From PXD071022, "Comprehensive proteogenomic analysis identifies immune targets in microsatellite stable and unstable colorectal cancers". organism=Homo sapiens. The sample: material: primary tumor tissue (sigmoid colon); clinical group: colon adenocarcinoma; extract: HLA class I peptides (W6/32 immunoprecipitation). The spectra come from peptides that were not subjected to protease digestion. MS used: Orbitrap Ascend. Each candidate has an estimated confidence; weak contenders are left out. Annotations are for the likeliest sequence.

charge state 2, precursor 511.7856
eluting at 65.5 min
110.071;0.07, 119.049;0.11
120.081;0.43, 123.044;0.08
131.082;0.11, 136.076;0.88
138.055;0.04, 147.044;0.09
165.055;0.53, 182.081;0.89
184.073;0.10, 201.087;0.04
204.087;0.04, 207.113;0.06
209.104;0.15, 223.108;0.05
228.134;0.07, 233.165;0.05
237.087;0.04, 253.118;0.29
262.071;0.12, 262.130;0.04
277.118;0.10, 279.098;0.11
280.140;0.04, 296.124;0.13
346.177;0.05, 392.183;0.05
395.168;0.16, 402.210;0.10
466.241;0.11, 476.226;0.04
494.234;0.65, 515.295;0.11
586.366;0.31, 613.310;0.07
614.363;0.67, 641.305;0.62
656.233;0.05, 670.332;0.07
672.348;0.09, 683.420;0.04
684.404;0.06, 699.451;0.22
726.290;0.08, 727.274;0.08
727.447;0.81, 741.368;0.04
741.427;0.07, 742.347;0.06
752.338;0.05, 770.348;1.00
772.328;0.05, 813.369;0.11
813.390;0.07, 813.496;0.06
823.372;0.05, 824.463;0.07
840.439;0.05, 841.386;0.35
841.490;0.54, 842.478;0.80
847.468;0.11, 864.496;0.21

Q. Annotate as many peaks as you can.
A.
  182.08 y1
  136.08 imm(Y)
  727.45 b7
  614.36 b6
  841.49 b8
  586.37 a6
  699.45 a7
  864.50 y7
  296.12 y2
  131.08 a2
  279.10 y2-NH3
  847.47 y7-NH3
  515.30 b5
  402.21 b4
  824.46 b8-NH3
  813.50 a8
  392.18 y3-NH3

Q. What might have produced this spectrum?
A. SASRLVLNY
Confidence: almost certain

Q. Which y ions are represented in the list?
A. y1, y2 and y7.

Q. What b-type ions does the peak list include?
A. b4, b5, b6, b7 and b8.

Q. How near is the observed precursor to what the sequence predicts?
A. We calculate m/z 511.7851, so the error is +1.0 ppm.

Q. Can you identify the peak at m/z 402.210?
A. Assignment for m/z 402.210: b4, i.e. the first 4 residues (SASR), charge 1+.